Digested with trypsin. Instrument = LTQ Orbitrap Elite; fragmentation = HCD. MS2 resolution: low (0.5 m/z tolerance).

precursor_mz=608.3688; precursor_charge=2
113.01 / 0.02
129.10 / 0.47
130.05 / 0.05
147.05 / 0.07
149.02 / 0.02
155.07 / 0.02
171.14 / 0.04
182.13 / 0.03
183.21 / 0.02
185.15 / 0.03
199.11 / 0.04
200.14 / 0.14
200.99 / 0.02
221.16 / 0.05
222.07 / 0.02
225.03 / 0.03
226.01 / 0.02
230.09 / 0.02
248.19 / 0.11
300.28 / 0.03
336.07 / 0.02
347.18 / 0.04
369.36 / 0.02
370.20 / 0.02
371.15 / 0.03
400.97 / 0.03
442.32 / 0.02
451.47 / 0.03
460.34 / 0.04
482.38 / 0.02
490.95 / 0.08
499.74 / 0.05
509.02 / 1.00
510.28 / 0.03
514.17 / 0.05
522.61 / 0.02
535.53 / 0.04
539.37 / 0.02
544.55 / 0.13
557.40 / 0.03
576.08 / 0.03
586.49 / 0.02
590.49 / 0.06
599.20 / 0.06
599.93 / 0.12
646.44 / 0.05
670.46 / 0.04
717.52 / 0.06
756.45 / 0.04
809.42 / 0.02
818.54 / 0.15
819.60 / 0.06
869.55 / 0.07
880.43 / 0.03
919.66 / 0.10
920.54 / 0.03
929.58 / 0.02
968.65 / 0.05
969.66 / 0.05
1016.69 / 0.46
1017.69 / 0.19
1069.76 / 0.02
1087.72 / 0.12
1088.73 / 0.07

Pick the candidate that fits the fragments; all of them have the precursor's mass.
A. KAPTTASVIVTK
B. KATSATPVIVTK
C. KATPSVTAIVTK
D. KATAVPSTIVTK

Chosen: A (KAPTTASVIVTK). Matched b and y ions: 19 for A, 14 for B, 15 for C and 14 for D.

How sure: 99%
Peaks accounted for: y1-18 at 129.10, y1 at 147.05, b2-18 at 182.13, b2 at 200.14, y2 at 248.19, y3 at 347.18, y4-18 at 442.32, y4 at 460.34, b5-17 at 482.38, y10(2+) at 509.02, y11(2+) at 544.55, y6 at 646.44, y7 at 717.52, b8 at 756.45, y8 at 818.54, y8+i at 819.60, b9 at 869.55, y9 at 919.66, y9+i at 920.54, b10 at 968.65, y10 at 1016.69, y10+i at 1017.69, y11 at 1087.72, y11+i at 1088.73